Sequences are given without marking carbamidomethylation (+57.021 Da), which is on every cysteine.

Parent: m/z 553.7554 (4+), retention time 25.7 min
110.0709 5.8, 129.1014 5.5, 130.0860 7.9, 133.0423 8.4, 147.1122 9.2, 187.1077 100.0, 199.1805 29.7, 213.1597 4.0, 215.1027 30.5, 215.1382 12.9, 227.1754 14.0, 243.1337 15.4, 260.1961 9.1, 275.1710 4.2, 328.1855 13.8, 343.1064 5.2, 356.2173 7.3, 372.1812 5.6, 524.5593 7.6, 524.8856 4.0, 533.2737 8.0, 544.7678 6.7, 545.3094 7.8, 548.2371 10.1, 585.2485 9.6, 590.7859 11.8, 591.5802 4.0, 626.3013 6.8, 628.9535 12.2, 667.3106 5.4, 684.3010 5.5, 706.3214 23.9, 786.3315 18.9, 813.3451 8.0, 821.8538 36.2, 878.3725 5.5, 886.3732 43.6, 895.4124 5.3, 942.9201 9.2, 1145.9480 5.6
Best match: DVLLEACCADGHRMATHQK - very high
Modifications: only the fixed ones | Chemical formula: C89H146N30O30S3 | Taxon: Homo sapiens | Observed mass: 2210.992 Da | Order not shown by the fragments: D1-V2, G11-H17
What each peak is:
| m/z | ion |
|---|---|
| 187.11 | a2 |
| 886.37 | y15^2+ |
| 821.85 | y14^2+ |
| 215.10 | b2 |
| 199.18 | int LL-28 |
| 706.32 | y12^2+ |
| 786.33 | y13^2+ |
| 243.13 | int LE |
| 227.18 | int LL |
| 328.19 | b3 |
| 215.14 | int LE-28 |
| 628.95 | y16^3+ |
| 590.79 | y10^2+ |
| 548.24 | y14^3+ |
| 942.92 | y16^2+ |
| 147.11 | y1 |
| 133.04 | immonium C(cam) |
| 813.35 | y14-17^2+ |
| 533.27 | y9^2+ |
| 130.09 | y1-17 |
| 524.56 | y13^3+ |
| 356.22 | int LLE |
| 626.30 | y11^2+ |
| 110.07 | immonium H |
| 129.10 | y1-18 |
| 275.17 | y2 |
| 213.16 | int VL |

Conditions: The sample derives from Homo sapiens. How were the ions fragmented? By HCD.